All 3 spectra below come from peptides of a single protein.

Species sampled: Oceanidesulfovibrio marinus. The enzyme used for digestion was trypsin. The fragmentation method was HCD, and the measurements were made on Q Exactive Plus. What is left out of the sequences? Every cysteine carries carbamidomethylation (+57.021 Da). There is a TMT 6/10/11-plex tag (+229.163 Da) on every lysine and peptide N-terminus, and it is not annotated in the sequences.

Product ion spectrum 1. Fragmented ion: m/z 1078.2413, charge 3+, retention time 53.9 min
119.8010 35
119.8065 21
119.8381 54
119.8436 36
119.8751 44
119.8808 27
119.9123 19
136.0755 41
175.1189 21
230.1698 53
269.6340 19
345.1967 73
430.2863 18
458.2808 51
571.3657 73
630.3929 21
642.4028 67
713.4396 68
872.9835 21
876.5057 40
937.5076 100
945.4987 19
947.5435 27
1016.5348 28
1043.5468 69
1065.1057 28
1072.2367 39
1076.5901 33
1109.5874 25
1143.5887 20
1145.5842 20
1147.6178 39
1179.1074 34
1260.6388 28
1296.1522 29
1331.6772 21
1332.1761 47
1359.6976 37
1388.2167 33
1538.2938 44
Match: DILAAYAEAPDEKLEEAGEEITLAGR
P(correct): 99%
Alternative assignments: none
Labelled peaks:
  175.1189 y1
  630.3929 y6
  945.4987 y9
  1016.5348 y10
  1145.5842 y11
  872.9835 y14^2
  937.5076 y15^2
  1043.5468 y17^2
  1143.5887 y19^2
  1179.1074 y20^2
  1260.6388 y21^2
  1296.1522 y22^2
  1331.6772 y23^2
  1388.2167 y24^2
  345.1967 b1
  458.2808 b2
  571.3657 b3
  642.4028 b4
  713.4396 b5
  876.5057 b6
  947.5435 b7
  1076.5901 b8
  1147.6178 b9
  1359.6976 b11
  430.2863 a2
  1072.2367 p-H2O^3
  136.0755 immonium Y
  230.1698 whole tag
  1332.1761 y23^2 iso1

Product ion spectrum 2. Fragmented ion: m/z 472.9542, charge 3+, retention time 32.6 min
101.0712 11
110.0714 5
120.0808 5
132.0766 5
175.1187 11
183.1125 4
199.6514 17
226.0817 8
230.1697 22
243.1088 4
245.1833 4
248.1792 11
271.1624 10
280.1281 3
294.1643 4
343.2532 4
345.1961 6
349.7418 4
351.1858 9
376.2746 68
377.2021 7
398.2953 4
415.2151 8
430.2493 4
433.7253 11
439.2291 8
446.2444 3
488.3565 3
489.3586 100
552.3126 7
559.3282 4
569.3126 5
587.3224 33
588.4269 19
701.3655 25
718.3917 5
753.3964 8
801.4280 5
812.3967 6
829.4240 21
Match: DELNQVIK
P(correct): 99%
Alternative assignments: none
Labelled peaks:
  376.2746 y1
  489.3586 y2
  245.1833 y2^2
  588.4269 y3
  345.1961 b1
  587.3224 b3
  701.3655 b4
  829.4240 b5
  569.3126 b3-H2O
  812.3967 b5-NH3
  446.2444 a2
  559.3282 a3
  801.4280 a5
  243.1088 int NQ
  101.0712 immonium Q
  230.1697 whole tag

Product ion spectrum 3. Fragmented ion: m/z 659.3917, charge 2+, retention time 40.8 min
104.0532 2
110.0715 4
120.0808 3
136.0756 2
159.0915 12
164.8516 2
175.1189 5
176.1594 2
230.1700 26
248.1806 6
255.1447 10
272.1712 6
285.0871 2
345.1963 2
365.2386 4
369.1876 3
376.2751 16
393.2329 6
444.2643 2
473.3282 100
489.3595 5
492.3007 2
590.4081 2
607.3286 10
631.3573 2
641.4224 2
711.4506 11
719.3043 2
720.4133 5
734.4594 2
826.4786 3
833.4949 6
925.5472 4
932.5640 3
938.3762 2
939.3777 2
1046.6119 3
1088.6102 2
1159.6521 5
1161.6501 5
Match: YVDLIVNPR
P(correct): 99%
Alternative assignments: none
Labelled peaks:
  175.1189 y1
  272.1712 y2
  711.4506 y6
  826.4786 y7
  925.5472 y8
  393.2329 b1
  492.3007 b2
  607.3286 b3
  720.4133 b4
  833.4949 b5
  932.5640 b6
  1046.6119 b7
  255.1447 y2-NH3
  369.1876 y3-NH3
  365.2386 a1
  136.0756 immonium Y
  230.1700 whole tag

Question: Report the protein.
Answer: Lysine--tRNA ligase (lysS, A0ABX6NL36).

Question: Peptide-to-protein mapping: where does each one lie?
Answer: DELNQVIK (9-16), DILAAYAEAPDEKLEEAGEEITLAGR (45-70), YVDLIVNPR (167-175).

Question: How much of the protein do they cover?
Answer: 43/503 residues (9%).